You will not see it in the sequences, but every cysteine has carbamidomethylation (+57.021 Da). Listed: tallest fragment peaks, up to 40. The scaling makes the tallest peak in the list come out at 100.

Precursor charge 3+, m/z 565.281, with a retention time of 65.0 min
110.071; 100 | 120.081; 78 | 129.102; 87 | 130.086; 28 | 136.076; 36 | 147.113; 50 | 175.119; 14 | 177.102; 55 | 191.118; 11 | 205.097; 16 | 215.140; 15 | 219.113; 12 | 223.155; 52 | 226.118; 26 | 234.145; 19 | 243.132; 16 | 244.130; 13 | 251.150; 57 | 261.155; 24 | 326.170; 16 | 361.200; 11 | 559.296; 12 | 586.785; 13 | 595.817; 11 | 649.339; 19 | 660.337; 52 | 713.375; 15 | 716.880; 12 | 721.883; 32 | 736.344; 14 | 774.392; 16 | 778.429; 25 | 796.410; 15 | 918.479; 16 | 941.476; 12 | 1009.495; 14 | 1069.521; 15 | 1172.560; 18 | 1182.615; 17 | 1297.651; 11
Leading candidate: GFAFVYFERIDDSK
Assignment confidence: 85%
Close rivals: something unlisted (confidence 15%)
PTMs: none | Formula: C80H112N18O23 | Intensity explained: 39% | Measured neutral mass: 1692.821 Da
Peak annotations: y1 +K (147.113), y2 +S (234.145), y8 (1009.495), y9 +Y (1172.560), y9++ (586.785), b2 +GF (205.097), y1-H2O (129.102), y1-NH3 (130.086), a2 (177.102), imm F (120.081), imm Y (136.076)

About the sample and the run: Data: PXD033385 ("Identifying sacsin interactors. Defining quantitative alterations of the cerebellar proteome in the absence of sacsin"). Species in the dataset: Homo sapiens and Mus musculus. Experimental condition: strain: C57BL/6; material: cerebellum; genotype: Sacs knockout; extract: whole tissue lysate (8 M urea); method: Orbitrap Exploris 480. Enzyme used for proteolysis: trypsin. Dissociation method: HCD.